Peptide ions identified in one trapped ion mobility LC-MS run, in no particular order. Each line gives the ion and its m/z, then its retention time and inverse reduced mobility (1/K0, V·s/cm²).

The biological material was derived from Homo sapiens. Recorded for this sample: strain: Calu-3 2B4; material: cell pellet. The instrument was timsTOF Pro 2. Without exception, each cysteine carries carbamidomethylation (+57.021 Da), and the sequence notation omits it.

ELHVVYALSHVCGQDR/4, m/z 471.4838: 31.2 min, 1/K0 0.819
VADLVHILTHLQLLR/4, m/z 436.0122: 50.8 min, 1/K0 0.834
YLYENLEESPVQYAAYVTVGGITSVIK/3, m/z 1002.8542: 56.5 min, 1/K0 1.210
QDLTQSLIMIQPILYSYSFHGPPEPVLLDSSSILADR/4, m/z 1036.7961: 57.6 min, 1/K0 1.134
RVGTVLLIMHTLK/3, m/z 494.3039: 35.2 min, 1/K0 0.848
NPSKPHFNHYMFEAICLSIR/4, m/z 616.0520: 38.5 min, 1/K0 0.904
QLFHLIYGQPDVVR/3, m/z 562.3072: 40.0 min, 1/K0 0.882
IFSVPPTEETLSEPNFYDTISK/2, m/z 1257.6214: 47.5 min, 1/K0 1.327
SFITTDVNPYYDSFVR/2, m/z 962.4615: 45.8 min, 1/K0 1.172
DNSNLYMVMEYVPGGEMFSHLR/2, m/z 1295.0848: 53.1 min, 1/K0 1.333
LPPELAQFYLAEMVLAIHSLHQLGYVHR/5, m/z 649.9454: 56.1 min, 1/K0 0.909
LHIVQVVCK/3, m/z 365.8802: 22.3 min, 1/K0 0.746
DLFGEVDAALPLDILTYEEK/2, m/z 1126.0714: 58.3 min, 1/K0 1.254
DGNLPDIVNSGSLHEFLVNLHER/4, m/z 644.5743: 48.0 min, 1/K0 0.912
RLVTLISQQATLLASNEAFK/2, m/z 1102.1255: 44.2 min, 1/K0 1.288
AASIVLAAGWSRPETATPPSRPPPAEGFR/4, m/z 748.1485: 37.6 min, 1/K0 1.029
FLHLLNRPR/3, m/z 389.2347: 21.3 min, 1/K0 0.731
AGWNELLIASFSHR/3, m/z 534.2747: 45.2 min, 1/K0 0.820
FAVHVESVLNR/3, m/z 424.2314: 32.0 min, 1/K0 0.760
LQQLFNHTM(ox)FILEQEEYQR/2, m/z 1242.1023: 41.2 min, 1/K0 1.307
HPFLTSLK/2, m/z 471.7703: 22.0 min, 1/K0 0.834
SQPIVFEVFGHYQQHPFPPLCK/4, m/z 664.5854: 45.6 min, 1/K0 0.986
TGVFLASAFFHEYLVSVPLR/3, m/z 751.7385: 53.5 min, 1/K0 1.016
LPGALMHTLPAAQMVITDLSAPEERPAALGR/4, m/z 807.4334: 49.7 min, 1/K0 1.031
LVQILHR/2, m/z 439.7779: 19.5 min, 1/K0 0.799
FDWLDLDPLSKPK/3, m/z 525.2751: 48.6 min, 1/K0 0.846
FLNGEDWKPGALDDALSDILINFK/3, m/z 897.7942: 56.0 min, 1/K0 1.042
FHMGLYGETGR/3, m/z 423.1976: 26.1 min, 1/K0 0.766
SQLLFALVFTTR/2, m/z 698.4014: 52.5 min, 1/K0 1.015
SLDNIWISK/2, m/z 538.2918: 36.9 min, 1/K0 0.863
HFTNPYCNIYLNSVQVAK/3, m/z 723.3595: 38.4 min, 1/K0 1.010
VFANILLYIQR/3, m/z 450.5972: 49.4 min, 1/K0 0.774
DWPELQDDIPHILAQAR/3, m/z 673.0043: 48.7 min, 1/K0 0.931
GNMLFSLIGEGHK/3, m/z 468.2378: 41.3 min, 1/K0 0.774
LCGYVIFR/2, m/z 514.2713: 36.9 min, 1/K0 0.867
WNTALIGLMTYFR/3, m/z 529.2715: 54.1 min, 1/K0 0.858
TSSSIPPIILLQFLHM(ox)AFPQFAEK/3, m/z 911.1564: 58.1 min, 1/K0 1.031
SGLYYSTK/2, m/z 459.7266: 16.3 min, 1/K0 0.792
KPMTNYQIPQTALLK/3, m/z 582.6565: 34.4 min, 1/K0 0.878
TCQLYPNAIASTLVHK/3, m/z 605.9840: 38.1 min, 1/K0 0.915
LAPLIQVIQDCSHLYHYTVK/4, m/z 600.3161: 45.0 min, 1/K0 0.876
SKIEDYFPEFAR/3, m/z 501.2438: 39.8 min, 1/K0 0.812
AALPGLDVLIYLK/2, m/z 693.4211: 53.6 min, 1/K0 1.030
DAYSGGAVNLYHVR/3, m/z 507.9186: 28.8 min, 1/K0 0.859
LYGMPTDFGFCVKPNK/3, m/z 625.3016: 42.0 min, 1/K0 0.878
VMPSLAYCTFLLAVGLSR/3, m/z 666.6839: 56.2 min, 1/K0 0.939
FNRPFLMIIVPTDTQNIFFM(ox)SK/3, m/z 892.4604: 52.9 min, 1/K0 1.010
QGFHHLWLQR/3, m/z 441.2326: 22.5 min, 1/K0 0.780
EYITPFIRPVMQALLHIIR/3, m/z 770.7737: 56.4 min, 1/K0 1.014
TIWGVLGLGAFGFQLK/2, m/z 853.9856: 56.5 min, 1/K0 1.210
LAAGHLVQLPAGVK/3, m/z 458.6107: 32.1 min, 1/K0 0.818
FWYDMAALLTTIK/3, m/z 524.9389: 55.1 min, 1/K0 0.834
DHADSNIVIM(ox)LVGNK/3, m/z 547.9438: 38.4 min, 1/K0 0.831
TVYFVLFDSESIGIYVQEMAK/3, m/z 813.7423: 56.9 min, 1/K0 1.075
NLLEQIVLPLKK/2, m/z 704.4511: 44.5 min, 1/K0 1.036
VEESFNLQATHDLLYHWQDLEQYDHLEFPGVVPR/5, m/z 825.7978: 51.9 min, 1/K0 1.044
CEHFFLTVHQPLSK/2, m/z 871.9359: 31.1 min, 1/K0 1.129
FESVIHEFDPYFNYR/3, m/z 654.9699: 45.1 min, 1/K0 0.885
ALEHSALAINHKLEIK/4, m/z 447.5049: 24.3 min, 1/K0 0.734
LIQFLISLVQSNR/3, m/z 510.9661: 52.7 min, 1/K0 0.825
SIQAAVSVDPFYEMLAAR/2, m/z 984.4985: 52.0 min, 1/K0 1.184
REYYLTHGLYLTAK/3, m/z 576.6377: 30.2 min, 1/K0 0.855
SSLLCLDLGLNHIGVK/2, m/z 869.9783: 45.8 min, 1/K0 1.148
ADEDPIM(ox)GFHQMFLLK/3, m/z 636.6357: 46.0 min, 1/K0 0.872
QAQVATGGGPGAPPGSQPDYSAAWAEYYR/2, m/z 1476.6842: 40.6 min, 1/K0 1.389
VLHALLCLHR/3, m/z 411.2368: 25.1 min, 1/K0 0.732
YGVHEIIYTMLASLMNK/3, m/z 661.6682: 55.8 min, 1/K0 0.926